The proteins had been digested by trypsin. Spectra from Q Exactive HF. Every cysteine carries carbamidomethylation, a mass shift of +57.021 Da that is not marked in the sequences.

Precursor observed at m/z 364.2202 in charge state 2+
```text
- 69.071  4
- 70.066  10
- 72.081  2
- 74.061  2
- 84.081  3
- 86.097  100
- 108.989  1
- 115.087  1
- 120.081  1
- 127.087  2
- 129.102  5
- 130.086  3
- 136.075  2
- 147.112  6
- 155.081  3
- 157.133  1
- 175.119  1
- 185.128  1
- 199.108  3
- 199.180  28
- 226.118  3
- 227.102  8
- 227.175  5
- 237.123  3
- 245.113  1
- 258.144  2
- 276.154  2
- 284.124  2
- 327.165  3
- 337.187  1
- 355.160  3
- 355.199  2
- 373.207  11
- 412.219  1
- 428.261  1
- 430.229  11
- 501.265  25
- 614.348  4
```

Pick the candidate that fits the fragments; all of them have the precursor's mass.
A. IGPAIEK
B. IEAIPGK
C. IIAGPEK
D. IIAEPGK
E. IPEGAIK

C

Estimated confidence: secure, 99%
Fragment matches: 70.066: P immonium | 84.081: K-NH3 immonium | 86.097: L/I immonium | 127.087: internal GP-CO | 129.102: y1-H2O | 130.086: y1-NH3 | 147.112: y1 | 155.081: internal GP | 157.133: internal IA-CO | 185.128: internal IA | 199.108: internal PE-CO | 199.180: a2 | 226.118: internal AGP | 227.102: internal PE | 227.175: b2 | 258.144: y2-H2O | 276.154: y2 | 284.124: internal GPE | 355.160: internal AGPE | 355.199: y3-H2O | 373.207: y3 | 412.219: y4-H2O | 430.229: y4 | 501.265: y5 | 614.348: y6